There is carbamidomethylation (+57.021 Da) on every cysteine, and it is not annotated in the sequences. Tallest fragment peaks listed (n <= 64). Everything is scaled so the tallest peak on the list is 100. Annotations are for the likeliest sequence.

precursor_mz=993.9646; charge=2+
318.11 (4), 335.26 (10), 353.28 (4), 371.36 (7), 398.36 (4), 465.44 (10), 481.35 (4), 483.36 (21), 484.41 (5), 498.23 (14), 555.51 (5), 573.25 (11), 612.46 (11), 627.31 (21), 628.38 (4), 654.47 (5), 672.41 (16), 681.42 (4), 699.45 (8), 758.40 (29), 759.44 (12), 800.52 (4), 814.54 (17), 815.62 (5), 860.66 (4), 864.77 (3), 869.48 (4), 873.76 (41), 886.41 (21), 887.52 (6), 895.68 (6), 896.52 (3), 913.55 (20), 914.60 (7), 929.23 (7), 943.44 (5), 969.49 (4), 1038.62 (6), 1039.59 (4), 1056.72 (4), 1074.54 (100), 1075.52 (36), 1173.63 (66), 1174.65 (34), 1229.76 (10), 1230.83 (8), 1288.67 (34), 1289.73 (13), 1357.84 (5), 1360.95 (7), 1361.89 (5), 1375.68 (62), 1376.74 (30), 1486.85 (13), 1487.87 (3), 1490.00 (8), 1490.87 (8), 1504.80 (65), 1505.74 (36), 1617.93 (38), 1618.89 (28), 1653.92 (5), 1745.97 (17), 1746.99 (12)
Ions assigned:
m/z 335.26: y2 +CR
m/z 498.23: y3 +Y
m/z 627.31: y4 +E
m/z 758.40: y5 +M
m/z 886.41: y6 +Q
m/z 1074.54: y8 +ST
m/z 1173.63: y9 +V
m/z 1288.67: y10 +D
m/z 1375.68: y11 +S
m/z 1504.80: y12 +E
m/z 1617.93: y13 +L
m/z 1745.97: y14 +K
m/z 873.76: y14²⁺
m/z 483.36: b4
m/z 612.46: b5 +E
m/z 699.45: b6 +S
m/z 814.54: b7 +D
m/z 913.55: b8 +V
m/z 1229.76: b11 +STQ
m/z 1360.95: b12 +M
m/z 1490.00: b13 +E
m/z 481.35: y3-NH3
m/z 869.48: y6-NH3
m/z 969.49: y7-H2O
m/z 800.52: y13-H2O²⁺
m/z 353.28: b3-NH3
m/z 465.44: b4-H2O
m/z 681.42: b6-H2O
m/z 895.68: b8-H2O
m/z 484.41: b4 isotope
m/z 628.38: y4 isotope
m/z 759.44: y5 isotope
m/z 815.62: b7 isotope
m/z 887.52: y6 isotope
m/z 914.60: b8 isotope
m/z 1075.52: y8 isotope
m/z 1174.65: y9 isotope
m/z 1230.83: b11 isotope
m/z 1289.73: y10 isotope
m/z 1361.89: b12 isotope
m/z 1376.74: y11 isotope
m/z 1490.87: b13 isotope
m/z 1505.74: y12 isotope
m/z 1618.89: y13 isotope
m/z 1746.99: y14 isotope
Sequences that fit:
1. IQKLESDVSTQMEYCR [0.99]
Modified residues: only the fixed ones
Formula: C82H135N23O30S2
Calculated mass: 1985.9187 Da

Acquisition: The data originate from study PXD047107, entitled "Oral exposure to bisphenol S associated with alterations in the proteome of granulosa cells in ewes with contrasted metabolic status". The sample comes from Ovis aries. The sample: strain: Ile-de-France; material: granulosa cells from preovulatory follicles; fraction: gel band 2. For digestion, trypsin was used. MS instrument: LTQ Orbitrap Velos. Fragments were measured at unit resolution, so match them within 0.5 m/z.